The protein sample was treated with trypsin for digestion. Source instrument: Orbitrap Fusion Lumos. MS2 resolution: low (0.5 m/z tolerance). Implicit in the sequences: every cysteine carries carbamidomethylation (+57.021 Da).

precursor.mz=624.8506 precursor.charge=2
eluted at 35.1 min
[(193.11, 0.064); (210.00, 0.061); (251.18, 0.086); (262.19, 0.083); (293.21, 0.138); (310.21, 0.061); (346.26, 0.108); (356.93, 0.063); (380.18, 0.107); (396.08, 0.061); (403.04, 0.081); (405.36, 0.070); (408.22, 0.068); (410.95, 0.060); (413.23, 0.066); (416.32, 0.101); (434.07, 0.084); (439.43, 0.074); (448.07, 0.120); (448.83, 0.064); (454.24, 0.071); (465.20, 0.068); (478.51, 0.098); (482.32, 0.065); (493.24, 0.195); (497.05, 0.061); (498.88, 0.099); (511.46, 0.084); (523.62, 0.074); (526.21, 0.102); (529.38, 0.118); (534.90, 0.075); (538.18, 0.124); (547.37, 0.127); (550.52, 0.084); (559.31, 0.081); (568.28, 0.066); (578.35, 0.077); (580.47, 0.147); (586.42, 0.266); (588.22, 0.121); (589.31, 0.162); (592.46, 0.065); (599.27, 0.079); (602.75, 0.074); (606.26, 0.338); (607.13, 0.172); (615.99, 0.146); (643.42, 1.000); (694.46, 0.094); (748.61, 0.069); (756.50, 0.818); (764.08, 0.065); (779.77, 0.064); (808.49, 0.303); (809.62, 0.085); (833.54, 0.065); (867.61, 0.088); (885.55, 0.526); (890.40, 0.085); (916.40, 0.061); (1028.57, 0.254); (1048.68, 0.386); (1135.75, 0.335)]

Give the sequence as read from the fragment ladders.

Precursor at m/z 624.8506 and 2+, hence neutral mass 1247.687 Da.

y series, read from the C-terminus, starting from water plus a proton (19.018):
y? 416.32: +397.30 = unidentified residues
y? 529.38: +113.06 = L/I
y? 586.42: +57.04 = G
y? 643.42: +57.00 = G
y? 756.50: +113.08 = L/I
y? 885.55: +129.05 = E
y? 1048.68: +163.13 = Y
y? 1135.75: +87.07 = S
Step from the final y ion to the whole peptide (MH+): 112.94 = L/I

b-ion ladder, read starting at the N-terminus, from a single proton (1.007):
b? 493.24: +492.23 = unidentified residues
b? 606.26: +113.02 = L/I
b? 833.54: +227.28 = tentatively A + R, or K/Q + V, or L/I + N, order unknown
Remainder from the last b ion to MH+ minus water: 397.14 = unidentified residues

Together the steps give LSYELGGL[397.30], with each open stretch written as its mass. Leu and Ile weigh the same, so both are written L.

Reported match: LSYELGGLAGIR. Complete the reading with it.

397.30 Da is AGIR, whose residues add up to 397.244.
Peptide mass: 1247.687 Da (calculated).

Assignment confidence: very high, 99%
Fragment ions:
y(7) 643.42
y(8) 756.50
y(9) 885.55
y(10) 1048.68
b(5) 606.26
y(11) 1135.75
y(6) 586.42
b(4) 493.24
b(5)+i 607.13
b(5)-NH3 589.31
prec-H2O^2 615.99
y(5) 529.38
b(3)-H2O 346.26
y(4) 416.32
y(9)-H2O 867.61
y(5)-H2O 511.46
y(11)-H2O^2 559.31
a(5) 578.35
a(4) 465.20
b(8) 833.54